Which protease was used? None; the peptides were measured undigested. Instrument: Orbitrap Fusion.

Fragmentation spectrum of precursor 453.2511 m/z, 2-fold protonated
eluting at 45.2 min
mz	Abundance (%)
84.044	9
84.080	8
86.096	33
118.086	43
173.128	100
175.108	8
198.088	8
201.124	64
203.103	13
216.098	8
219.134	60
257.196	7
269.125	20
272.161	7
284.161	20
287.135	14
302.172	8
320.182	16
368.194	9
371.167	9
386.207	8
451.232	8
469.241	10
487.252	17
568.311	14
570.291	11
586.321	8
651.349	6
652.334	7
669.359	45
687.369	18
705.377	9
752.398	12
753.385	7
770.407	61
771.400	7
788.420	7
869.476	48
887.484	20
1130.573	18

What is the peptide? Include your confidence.
* TVANTVTTV - firm

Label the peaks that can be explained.
y1 at 118.09, a2 at 173.13, internal TT-CO at 175.11, internal NT-H2O at 198.09, b2 at 201.12, internal TT at 203.10, internal NT at 216.10, y2 at 219.13, internal ANT-H2O at 269.13, b3 at 272.16, internal ANT at 287.14, y3-H2O at 302.17, y3 at 320.18, b4-H2O at 368.19, b4 at 386.21, b5-H2O at 469.24, b5 at 487.25, b6-H2O at 568.31, b6 at 586.32, b7-H2O at 669.36, b7 at 687.37, y7 at 705.38, b8-H2O at 770.41, b8 at 788.42

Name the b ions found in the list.
b2, b3, b4, b5, b6, b7 and b8.